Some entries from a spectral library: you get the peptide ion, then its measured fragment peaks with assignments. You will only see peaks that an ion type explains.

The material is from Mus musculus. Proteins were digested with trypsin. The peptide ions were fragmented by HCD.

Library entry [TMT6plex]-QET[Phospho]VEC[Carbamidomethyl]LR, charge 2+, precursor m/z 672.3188
102.06 (rel. 4) E immonium
112.09 (rel. 6) R-NH3 immonium
133.04 (rel. 15) C(cam) immonium
158.09 (rel. 8) y1-NH3
175.12 (rel. 40) y1
230.17 (rel. 38) cleaved tag
271.18 (rel. 7) y2-NH3
272.07 (rel. 2) int(EC[Carbamidomethyl]-H2O)
288.20 (rel. 4) y2
290.08 (rel. 2) int(EC[Carbamidomethyl])
330.23 (rel. 11) a1
358.23 (rel. 18) b1
431.21 (rel. 7) y3-NH3
448.23 (rel. 15) y3
459.28 (rel. 5) a2
469.26 (rel. 2) b2-H2O
487.27 (rel. 12) b2
570.31 (rel. 23) b3-H3PO4
577.28 (rel. 5) y4
623.33 (rel. 100) precursor-H3PO4^2+
669.38 (rel. 10) b4-H3PO4
676.35 (rel. 16) y5
759.38 (rel. 7) y6-H3PO4
798.42 (rel. 17) b5-H3PO4
888.43 (rel. 15) y7-H3PO4
958.45 (rel. 9) b6-H3PO4
Reliability: firm, 99%

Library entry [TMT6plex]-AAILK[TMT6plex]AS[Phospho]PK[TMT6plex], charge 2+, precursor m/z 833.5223
230.17 (rel. 55) cleaved tag
273.21 (rel. 11) a1
301.21 (rel. 12) b1
344.25 (rel. 3) a2
372.24 (rel. 15) b2
376.28 (rel. 7) y1
473.33 (rel. 36) y2
485.33 (rel. 15) b3
513.86 (rel. 3) b6^2+
548.37 (rel. 7) b7-H3PO4^2+
596.89 (rel. 3) b8-H3PO4^2+
598.41 (rel. 8) b4
613.39 (rel. 9) y4-H3PO4
634.43 (rel. 2) y8-H3PO4^2+
784.53 (rel. 100) precursor-H3PO4^2+
927.68 (rel. 3) a5
955.68 (rel. 15) b5
1026.71 (rel. 2) b6
1095.73 (rel. 17) b7-H3PO4
Reliability: firm, 99%

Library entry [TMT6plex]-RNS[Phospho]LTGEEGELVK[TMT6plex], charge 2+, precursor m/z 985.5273
102.06 (rel. 1) E immonium
230.17 (rel. 27) cleaved tag
376.28 (rel. 21) y1
386.27 (rel. 5) b1
475.35 (rel. 7) y2
483.29 (rel. 1) b2-NH3
500.32 (rel. 3) b2
569.34 (rel. 10) b3-H3PO4
588.43 (rel. 7) y3
642.82 (rel. 2) b10-H3PO4^2+
682.42 (rel. 3) b4-H3PO4
774.49 (rel. 6) y5
903.53 (rel. 3) y6
936.54 (rel. 100) precursor-H3PO4^2+
969.53 (rel. 3) b7-H3PO4
1089.60 (rel. 3) y8
1098.57 (rel. 2) b8-H3PO4
1190.65 (rel. 3) y9
1284.64 (rel. 5) b10-H3PO4
1303.73 (rel. 4) y10
1372.75 (rel. 2) y11-H3PO4
1397.72 (rel. 1) b11-H3PO4
1486.80 (rel. 4) y12-H3PO4
1496.80 (rel. 1) b12-H3PO4
Reliability: firm, 99%